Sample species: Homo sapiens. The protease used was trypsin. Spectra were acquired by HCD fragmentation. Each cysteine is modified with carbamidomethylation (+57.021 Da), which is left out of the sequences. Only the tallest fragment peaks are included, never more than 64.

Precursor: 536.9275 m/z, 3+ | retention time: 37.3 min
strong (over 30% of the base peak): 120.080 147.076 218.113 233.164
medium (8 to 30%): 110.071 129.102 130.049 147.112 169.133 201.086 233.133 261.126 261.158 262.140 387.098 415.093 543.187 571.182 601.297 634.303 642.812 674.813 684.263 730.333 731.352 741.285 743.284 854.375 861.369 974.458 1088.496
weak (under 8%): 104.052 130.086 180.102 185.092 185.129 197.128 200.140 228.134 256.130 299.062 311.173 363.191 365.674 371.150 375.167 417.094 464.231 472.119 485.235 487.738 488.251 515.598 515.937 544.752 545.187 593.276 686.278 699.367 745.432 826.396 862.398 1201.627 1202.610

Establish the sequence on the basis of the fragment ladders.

The precursor is at m/z 536.9275, its charge is 3+, and its neutral mass is 1607.761 Da.

The y ions, taken from the C-terminus, build up from water plus a proton (19.018):
y1 147.112: +128.094 = K
y2 262.140: +115.028 = D
y3 363.191: +101.051 = T
y4 464.231: +101.040 = T
y5 593.276: +129.045 = E
y6 730.333: +137.057 = H
y7 861.369: +131.036 = M
y8 974.458: +113.089 = L/I
y9 1088.496: +114.038 = N
Remaining mass between the last y ion and MH+: 520.27 = an open gap

So far the sequence reads (520.27 Da)NLMHETTDK, with masses in place of the unread parts. L = Leu or Ile.

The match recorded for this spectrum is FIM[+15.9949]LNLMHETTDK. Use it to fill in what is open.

The gap of 520.27 is FIM[+15.9949]L, calculated 520.272.
Its calculated mass is 1607.769 Da, and the precursor gives 1607.761.

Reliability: 99%
Annotated peaks: imm M = 104.052, imm H = 110.071, imm F = 120.080, y1-H2O = 129.102, y1-NH3 = 130.086, y1 = 147.112, internal LN-CO = 200.140, internal LN = 228.134, internal IM[+15.9949]-CO = 233.133, a2 = 233.164, internal IM[+15.9949] = 261.126, b2 = 261.158, y2 = 262.140, y3 = 363.191, y6++ = 365.674, internal M[+15.9949]LN = 375.167, y4 = 464.231, y8++ = 487.738, internal IM[+15.9949]LN = 488.251, prec-CH4SO+++ = 515.598, prec-CH4SO+++ M+1 = 515.937, y9++ = 544.752, y5 = 593.276, y10++ = 601.297, y11-CH4SO++ = 642.812, y11++ = 674.813, y6 = 730.333, y12++ = 731.352, y7 = 861.369, y8 = 974.458, y9 = 1088.496